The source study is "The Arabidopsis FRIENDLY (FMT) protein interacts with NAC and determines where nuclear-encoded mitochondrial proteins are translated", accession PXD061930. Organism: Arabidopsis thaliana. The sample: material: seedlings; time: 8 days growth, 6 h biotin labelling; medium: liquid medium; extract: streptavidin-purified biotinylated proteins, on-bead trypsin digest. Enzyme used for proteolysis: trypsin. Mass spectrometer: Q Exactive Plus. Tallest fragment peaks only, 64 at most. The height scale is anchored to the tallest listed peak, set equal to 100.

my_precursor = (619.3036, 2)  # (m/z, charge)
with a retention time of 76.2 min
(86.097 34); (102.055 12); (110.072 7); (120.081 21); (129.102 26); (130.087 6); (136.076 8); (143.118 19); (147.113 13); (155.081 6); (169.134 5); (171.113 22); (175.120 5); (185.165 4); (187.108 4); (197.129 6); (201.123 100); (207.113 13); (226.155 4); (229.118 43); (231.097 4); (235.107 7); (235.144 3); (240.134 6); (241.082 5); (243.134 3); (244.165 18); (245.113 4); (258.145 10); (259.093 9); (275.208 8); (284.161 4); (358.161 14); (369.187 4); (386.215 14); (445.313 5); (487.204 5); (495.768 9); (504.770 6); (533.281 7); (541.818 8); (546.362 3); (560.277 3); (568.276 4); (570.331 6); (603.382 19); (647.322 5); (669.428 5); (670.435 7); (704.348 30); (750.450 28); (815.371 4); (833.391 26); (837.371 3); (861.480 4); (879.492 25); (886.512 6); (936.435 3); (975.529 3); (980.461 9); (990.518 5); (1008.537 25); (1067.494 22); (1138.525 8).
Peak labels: 102.055 -> imm. E; 120.081 -> imm. F; 143.118 -> a2; 171.113 -> b2; 175.120 -> y1; 240.134 -> b3-H2O; 258.145 -> b3; 369.187 -> y3-NH3; 386.215 -> y3; 533.281 -> y4; 647.322 -> y5; 704.348 -> y6; 815.371 -> y7-H2O; 833.391 -> y7; 980.461 -> y8; 1067.494 -> y9; 1138.525 -> y10
Match: VASFEGNFPNR
Conf.: confident
Mods: none; Theoretical neutral mass: 1236.5887 Da; Precursor mass error: +3.2 ppm; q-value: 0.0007; Specificity: one end was not made by the enzyme